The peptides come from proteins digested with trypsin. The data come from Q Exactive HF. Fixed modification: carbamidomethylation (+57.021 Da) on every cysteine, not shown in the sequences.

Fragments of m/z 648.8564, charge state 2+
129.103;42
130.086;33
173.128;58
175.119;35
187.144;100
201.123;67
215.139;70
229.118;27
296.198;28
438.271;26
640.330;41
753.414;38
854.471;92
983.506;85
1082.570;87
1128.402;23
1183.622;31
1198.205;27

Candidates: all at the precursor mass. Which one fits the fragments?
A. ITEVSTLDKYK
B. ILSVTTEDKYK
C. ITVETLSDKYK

C, i.e. ITVETLSDKYK. Matches (b and y ions) = 5 for A, 3 for B and 7 for C.

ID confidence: 0.99
Identified fragments:
438.271	y3+
640.330	y5+
753.414	y6+
983.506	y8+
1082.570	y9+
1183.622	y10+
215.139	b2+
129.103	y1-H2O+
130.086	y1-NH3+
296.198	b3-H2O+
187.144	a2+
173.128	internal TV-CO
201.123	internal TV
229.118	internal VE